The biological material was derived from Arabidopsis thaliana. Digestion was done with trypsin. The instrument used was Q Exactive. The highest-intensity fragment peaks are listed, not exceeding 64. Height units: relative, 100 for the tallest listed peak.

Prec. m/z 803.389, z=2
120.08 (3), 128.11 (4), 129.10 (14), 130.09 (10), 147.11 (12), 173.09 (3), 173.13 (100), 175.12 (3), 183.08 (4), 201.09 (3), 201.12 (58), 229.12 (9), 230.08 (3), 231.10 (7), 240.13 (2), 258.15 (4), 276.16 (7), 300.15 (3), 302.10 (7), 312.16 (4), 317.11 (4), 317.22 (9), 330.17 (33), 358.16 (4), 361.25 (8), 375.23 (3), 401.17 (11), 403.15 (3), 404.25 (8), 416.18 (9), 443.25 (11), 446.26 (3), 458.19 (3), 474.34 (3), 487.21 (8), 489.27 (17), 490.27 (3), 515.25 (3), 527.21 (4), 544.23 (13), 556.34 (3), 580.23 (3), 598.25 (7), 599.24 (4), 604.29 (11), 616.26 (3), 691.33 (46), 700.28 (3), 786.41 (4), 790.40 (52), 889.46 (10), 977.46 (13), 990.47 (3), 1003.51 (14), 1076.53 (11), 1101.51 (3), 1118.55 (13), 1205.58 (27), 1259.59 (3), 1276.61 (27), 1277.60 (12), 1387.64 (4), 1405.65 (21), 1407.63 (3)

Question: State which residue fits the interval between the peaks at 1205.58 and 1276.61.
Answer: The difference is 71.03, which corresponds to alanine (A), residue mass 71.04.

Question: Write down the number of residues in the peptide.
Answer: Its length is 15 residues.

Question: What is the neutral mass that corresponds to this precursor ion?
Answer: 1604.763 Da, calculated as (m/z − 1.00728) × 2.

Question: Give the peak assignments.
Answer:
a2	173.13
b2	201.12
y7	790.40
y6	691.33
b3	330.17
y11	1205.58
y12	1276.61
y13	1405.65
y4	489.27
y9	1003.51
y1-H2O	129.10
y10	1118.55
y1	147.11
y5	604.29
y8	889.46
y1-NH3	130.09
internal-SDNV	416.18
internal-VE	229.12
y2	276.16
internal-SDN	317.11
y2-H2O	258.15
b3-H2O	312.16
y13-H2O	1387.64
internal-EASD	403.15
internal-DN	230.08
y12-NH3	1259.59
y10-NH3	1101.51
b7-NH3	700.28
internal-DNVE	458.19
y3	375.23
internal-VEA	300.15

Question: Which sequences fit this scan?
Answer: TVEASDNVVSDNVEK
Estimated probability: 99%